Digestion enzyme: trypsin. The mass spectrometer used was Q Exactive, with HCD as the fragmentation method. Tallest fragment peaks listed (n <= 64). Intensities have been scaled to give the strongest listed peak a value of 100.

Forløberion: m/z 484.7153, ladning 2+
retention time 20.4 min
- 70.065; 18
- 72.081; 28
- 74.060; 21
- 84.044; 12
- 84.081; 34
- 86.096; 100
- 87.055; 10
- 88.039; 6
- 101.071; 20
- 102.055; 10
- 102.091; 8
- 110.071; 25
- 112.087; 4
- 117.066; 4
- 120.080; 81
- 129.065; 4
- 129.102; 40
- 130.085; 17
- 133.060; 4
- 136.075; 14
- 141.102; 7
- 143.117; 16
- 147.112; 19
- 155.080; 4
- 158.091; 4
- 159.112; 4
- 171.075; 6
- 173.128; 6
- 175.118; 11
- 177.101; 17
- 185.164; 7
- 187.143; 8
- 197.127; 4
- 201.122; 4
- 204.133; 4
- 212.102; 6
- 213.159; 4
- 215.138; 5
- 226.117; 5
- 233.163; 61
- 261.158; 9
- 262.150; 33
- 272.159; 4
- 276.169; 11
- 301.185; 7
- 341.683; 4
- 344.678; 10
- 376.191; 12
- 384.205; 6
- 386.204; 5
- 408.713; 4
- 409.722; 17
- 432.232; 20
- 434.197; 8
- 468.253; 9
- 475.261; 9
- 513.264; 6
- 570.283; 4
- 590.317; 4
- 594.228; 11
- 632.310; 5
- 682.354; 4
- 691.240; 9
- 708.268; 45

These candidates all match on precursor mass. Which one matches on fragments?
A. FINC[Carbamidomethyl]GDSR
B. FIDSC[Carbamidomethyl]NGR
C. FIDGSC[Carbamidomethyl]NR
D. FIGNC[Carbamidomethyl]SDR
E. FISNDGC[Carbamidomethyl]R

A fits best.

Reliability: 98%
Ions assigned:
86.096 imm L/I
120.080 imm F
233.163 a2
708.268 y6
262.150 y2
594.228 y5
175.118 y1
87.055 imm N
261.158 b2
691.240 y6-NH3
434.197 y4
88.039 imm D
158.091 y1-NH3
112.087 imm R-NH3